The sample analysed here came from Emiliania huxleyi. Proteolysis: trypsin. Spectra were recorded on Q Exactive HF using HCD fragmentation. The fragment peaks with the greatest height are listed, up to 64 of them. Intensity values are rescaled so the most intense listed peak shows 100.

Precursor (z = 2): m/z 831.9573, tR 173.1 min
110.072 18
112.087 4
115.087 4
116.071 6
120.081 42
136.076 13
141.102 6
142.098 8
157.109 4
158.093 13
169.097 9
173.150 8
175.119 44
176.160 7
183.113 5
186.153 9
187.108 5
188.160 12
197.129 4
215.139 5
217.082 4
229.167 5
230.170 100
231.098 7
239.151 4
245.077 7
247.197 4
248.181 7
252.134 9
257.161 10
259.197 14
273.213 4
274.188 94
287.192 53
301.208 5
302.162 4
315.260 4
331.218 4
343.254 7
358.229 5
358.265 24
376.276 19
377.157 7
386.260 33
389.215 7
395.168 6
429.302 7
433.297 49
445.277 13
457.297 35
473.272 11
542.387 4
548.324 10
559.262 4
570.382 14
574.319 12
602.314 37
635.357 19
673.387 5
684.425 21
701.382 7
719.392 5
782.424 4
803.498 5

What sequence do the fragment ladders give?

Taking the precursor at m/z 831.9573 with its charge of 2+, we get a neutral mass of 1661.900 Da.

For the y series, read from the C-terminus and start from water plus a proton (19.018):
y1 175.119: +156.101 = R
y2 274.188: +99.069 = V
y3 389.215: +115.027 = D
From the final y ion to the full peptide (MH+): 1273.69 = residues left unassigned

Here is the b series, read from the N-terminus and starting from a proton (1.007):
b1 287.192: +286.185 = G with the terminal +229.16
b2 386.260: +99.068 = V
b3 457.297: +71.037 = A
b4 570.382: +113.085 = L/I
b5 684.425: +114.043 = N

From b 684.425, y 389.215 and the neutral mass: 590.27 = residues left unassigned

What the steps support is [+229.1629]-GVALN(590.27 Da)DVR; they leave the rest open. I and L are not distinguished.

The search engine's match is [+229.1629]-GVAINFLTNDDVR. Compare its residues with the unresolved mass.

Gap 590.27 -> FLTND (590.270)
The whole peptide comes to 1661.894 Da, against 1661.900 measured.

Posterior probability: 99%
Peak labels: 230.170 -> intact tag, 274.188 -> y2, 287.192 -> b1, 175.119 -> y1, 120.081 -> imm F, 457.297 -> b3, 386.260 -> b2, 358.265 -> a2, 684.425 -> b5, 259.197 -> a1, 570.382 -> b4, 158.093 -> y1-NH3, 257.161 -> y2-NH3, 429.302 -> a3, 389.215 -> y3, 215.139 -> LT internal, 542.387 -> a4, 157.109 -> y1-H2O, 197.129 -> LT-H2O internal, 112.087 -> imm R-NH3